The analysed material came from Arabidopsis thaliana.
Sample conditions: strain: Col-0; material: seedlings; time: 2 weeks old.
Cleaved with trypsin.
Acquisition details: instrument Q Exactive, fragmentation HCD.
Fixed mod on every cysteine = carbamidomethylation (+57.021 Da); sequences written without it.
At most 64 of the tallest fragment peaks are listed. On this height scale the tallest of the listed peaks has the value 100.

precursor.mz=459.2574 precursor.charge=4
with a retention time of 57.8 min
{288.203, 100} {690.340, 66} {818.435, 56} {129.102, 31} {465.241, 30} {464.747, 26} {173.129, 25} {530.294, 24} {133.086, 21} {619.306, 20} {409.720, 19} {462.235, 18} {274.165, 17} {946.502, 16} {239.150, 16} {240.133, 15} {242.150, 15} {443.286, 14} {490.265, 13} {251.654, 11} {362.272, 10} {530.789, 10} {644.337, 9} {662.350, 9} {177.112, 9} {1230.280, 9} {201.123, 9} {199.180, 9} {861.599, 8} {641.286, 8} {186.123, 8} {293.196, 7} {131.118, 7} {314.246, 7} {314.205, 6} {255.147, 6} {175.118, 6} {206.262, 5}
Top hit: GKEFLSIIQKAESDLR (99%)
PTMs: none
Elemental formula: C81H136N22O26
Calculated mass: 1832.9996 Da
Mass error: +0.5 ppm
Explained intensity: 69%
Bond coverage: 11 of 15
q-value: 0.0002
Fragment matches:
* 288.203 = y2
* 690.340 = y6
* 818.435 = y7
* 465.241 = y8-17^2
* 464.747 = y8-18^2
* 173.129 = int. LS-28
* 530.294 = y9^2
* 619.306 = y5
* 409.720 = y7^2
* 462.235 = b4
* 946.502 = y8
* 242.150 = int. IQ
* 490.265 = y4
* 644.337 = b6-18
* 662.350 = b6
* 201.123 = int. LS
* 186.123 = b2
* 314.205 = int. LSI
* 175.118 = y1